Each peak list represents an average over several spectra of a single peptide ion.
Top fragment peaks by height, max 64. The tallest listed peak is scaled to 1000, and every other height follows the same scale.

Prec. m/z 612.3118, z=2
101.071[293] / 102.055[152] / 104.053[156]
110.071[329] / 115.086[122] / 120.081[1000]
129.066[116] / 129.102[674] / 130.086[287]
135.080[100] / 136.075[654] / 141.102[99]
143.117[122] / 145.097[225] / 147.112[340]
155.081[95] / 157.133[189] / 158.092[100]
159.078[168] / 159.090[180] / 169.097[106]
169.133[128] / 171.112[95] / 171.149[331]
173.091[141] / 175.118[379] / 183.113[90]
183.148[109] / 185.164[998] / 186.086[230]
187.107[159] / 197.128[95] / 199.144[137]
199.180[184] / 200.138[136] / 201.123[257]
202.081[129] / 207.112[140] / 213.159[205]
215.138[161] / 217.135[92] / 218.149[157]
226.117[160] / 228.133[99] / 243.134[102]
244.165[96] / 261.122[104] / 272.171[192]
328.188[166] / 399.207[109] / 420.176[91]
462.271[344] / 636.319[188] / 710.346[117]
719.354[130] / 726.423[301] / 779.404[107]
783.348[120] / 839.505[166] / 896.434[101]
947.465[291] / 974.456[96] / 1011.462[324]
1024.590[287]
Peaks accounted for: 147.112 = y1, 218.149 = y2, 462.271 = y4, 636.319 = y5, 783.348 = y6, 896.434 = y7, 1011.462 = y8, 213.159 = b2, 328.188 = b3, 129.102 = y1-18, 130.086 = y1-17, 200.138 = y2-18, 201.123 = y2-17, 719.354 = y6-64, 947.465 = y8-64, 185.164 = a2, 104.053 = Imm-M, 120.081 = Imm-F
Top hit: VIDLM(+15.99)C(+71.04)PFAK - 99%
Formula: C55H90N12O15S2
Monoisotopic mass: 1222.6090 Da
Matched intensity: 43%
Organism: Escherichia coli

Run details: The sample under study is from Escherichia coli. The spectra were recorded with HCD fragmentation.